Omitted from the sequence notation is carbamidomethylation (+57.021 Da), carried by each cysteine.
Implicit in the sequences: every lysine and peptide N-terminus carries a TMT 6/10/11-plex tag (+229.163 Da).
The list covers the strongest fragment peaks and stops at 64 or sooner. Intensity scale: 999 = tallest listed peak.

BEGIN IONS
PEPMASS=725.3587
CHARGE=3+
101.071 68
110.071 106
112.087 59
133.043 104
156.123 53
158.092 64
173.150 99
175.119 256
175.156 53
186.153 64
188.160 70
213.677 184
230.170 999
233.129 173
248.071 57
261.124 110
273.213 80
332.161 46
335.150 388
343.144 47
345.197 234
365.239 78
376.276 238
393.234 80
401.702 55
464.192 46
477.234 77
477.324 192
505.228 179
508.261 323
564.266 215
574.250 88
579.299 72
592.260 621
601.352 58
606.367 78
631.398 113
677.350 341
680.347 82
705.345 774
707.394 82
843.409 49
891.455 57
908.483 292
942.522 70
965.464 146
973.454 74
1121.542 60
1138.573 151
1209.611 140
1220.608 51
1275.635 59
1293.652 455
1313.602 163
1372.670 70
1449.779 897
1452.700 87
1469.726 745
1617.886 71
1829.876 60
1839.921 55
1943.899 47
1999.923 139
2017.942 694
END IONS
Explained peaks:
175.119,y1 +R
335.150,y2 +C
464.192,y3 +E
908.483,y5 +SK
1138.573,y7 +TE
1209.611,y8 +A
1372.670,y9 +Y
1469.726,y10 +P
1829.876,y13 +CSL
345.197,b1 +D
505.228,b2 +C
592.260,b3 +S
705.345,b4 +L
965.464,b6 +PY
1839.921,b12
158.092,y1-NH3
891.455,y5-NH3
1121.542,y7-NH3
1452.700,y10-NH3
574.250,b3-H2O
477.234,a2
564.266,a3
677.350,a4
233.129,int(PY-CO)
248.071,int(CS)
261.124,int(PY)
332.161,int(PYA)
112.087,imm R-NH3
133.043,imm C(cam)
230.170,cleaved tag
Call: DCSLPYATESKECR (secure)
Monoisotopic mass: 2173.0549 Da
Precursor mass error: -0.3 ppm
Matched intensity: 57%
Bonds covered: 11 of 13
Protein: Fibulin-1 (FBLN1, P23142)
Protein positions: 49-62
Species: Homo sapiens
Precursor neutral mass: 2173.054 Da
Order taken from the database: T8-E9, S10-K11

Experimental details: The sample was obtained from Homo sapiens. Experimental condition: material: esophageal biopsy; multiplexed: Barrett's esophagus, paired adjacent normal and non-Barrett's control biopsies. Enzymatic digestion was performed using trypsin. Instrument for these spectra: Q Exactive HF-X. Fragment peaks have been charge-reduced to 1+ wherever their charge could be determined.